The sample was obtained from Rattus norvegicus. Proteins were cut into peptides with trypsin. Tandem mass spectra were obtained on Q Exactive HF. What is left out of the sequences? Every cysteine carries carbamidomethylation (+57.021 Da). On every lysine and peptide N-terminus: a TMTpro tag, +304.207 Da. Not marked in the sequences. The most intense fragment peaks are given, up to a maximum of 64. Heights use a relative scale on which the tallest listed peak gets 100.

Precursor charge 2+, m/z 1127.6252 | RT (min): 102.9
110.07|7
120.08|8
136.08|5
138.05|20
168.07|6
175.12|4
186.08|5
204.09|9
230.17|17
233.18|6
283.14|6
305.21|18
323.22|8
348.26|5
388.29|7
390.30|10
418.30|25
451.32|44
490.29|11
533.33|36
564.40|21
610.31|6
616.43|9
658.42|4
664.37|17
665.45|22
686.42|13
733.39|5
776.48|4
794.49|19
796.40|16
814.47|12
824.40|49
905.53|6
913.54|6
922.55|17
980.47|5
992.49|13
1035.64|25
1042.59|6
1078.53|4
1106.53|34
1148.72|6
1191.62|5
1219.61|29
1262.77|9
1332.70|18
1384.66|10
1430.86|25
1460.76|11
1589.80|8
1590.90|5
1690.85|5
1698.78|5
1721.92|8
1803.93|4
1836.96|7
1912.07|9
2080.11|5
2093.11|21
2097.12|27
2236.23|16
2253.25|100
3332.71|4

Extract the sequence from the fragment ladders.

Precursor m/z 1127.6252, charge 2+, neutral mass 2253.236 Da.

y ions, from the C-terminus, starting at water plus a proton (19.018):
y1 451.32: +432.30 = K(+304.21)
y2 564.40: +113.08 = L/I
y3 665.45: +101.05 = T
y4 794.49: +129.04 = E
y5 922.55: +128.06 = Q
y6 1035.64: +113.09 = L/I
y7 1148.72: +113.08 = L/I
y8 1262.77: +114.05 = N
y10 1430.86: +168.09 = a mass that would fit A + P
y11 1590.90: +160.04 = C(+57.02)
y13 1836.96: +246.06 = a mass that would fit D + M
Intact peptide (MH+) less the final y ion: 417.28 = L/I with the terminal +304.21

b fragments, read from the N-terminus, starting with one proton (1.007):
b1 418.30: +417.29 = L/I with the terminal +304.21
b2 533.33: +115.03 = D
b3 664.37: +131.04 = M
b4 824.40: +160.03 = C(+57.02)
b6 992.49: +168.09 = a mass that would fit A + P
b7 1106.53: +114.04 = N
b8 1219.61: +113.08 = L/I
b9 1332.70: +113.09 = L/I
b10 1460.76: +128.06 = Q
b11 1589.80: +129.04 = E
b12 1690.85: +101.05 = T
b13 1803.93: +113.08 = L/I
End of the b ladder to MH+ - H2O: 432.30 = K(+304.21)

Reading, N- to C-terminus: LDMC{168.09}NLLQETLK (unresolved stretches are given as masses). L = Leu or Ile.

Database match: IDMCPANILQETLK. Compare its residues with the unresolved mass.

PA weighs 168.090, for the gap of 168.09.
Its calculated mass is 2253.236 Da, and the precursor gives 2253.236.

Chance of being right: 99%
Fragment ions: {"283.14": "int. PAN", "305.21": "tag ion", "390.30": "a1", "418.30": "b1", "451.32": "y1", "533.33": "b2", "564.40": "y2", "664.37": "b3", "665.45": "y3", "776.48": "y4-H2O", "794.49": "y4", "796.40": "a4", "824.40": "b4", "905.53": "y5-NH3", "922.55": "y5", "992.49": "b6", "1035.64": "y6", "1078.53": "a7", "1106.53": "b7", "1148.72": "y7", "1191.62": "a8", "1219.61": "b8", "1262.77": "y8", "1332.70": "b9", "1430.86": "y10", "1460.76": "b10", "1589.80": "b11", "1590.90": "y11", "1690.85": "b12", "1721.92": "y12", "1803.93": "b13", "1836.96": "y13"}